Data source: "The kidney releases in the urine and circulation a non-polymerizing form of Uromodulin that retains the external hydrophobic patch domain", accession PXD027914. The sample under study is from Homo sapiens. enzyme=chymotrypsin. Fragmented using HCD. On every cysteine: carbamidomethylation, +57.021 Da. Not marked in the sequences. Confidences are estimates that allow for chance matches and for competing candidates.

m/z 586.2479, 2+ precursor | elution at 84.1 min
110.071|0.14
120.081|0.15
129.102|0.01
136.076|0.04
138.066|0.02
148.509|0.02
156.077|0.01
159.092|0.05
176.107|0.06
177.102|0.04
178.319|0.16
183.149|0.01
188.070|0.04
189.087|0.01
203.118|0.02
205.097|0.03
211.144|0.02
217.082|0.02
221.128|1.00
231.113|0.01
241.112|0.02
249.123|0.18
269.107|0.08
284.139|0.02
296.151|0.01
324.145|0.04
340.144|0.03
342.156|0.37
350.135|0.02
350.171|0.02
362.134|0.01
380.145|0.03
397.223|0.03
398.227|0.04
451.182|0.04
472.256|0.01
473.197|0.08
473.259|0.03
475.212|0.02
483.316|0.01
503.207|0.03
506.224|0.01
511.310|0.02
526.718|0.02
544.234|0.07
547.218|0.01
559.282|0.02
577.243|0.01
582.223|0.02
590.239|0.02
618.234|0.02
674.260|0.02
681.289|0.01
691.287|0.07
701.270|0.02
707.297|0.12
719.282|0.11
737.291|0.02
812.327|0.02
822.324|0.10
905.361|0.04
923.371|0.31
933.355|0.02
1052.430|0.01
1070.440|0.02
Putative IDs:
1. TFTDYAMHW (prob. 99%)
PTMs: none
Molecular formula: C55H70N12O15S
Mass error: +0.7 ppm
Explained peaks:
110.071,immonium H
120.081,immonium F
136.076,immonium Y
159.092,immonium W
189.087,internal-TD-CO
205.097,y1
217.082,internal-TD
221.128,a2
231.113,b2-H2O
241.112,internal-MH-CO
249.123,b2
269.107,internal-MH
324.145,y2-H2O
340.144,internal-AMH
342.156,y2
350.135,internal-DYA
350.171,b3
362.134,internal-TDY-H2O
380.145,internal-TDY
451.182,internal-TDYA
473.197,y3
503.207,internal-YAMH
526.718,y8-H2O²⁺
544.234,y4
577.243,parent-H2O²⁺
681.289,b6-H2O
707.297,y5
812.327,b7-H2O
822.324,y6
905.361,y7-H2O
923.371,y7
1052.430,y8-H2O
1070.440,y8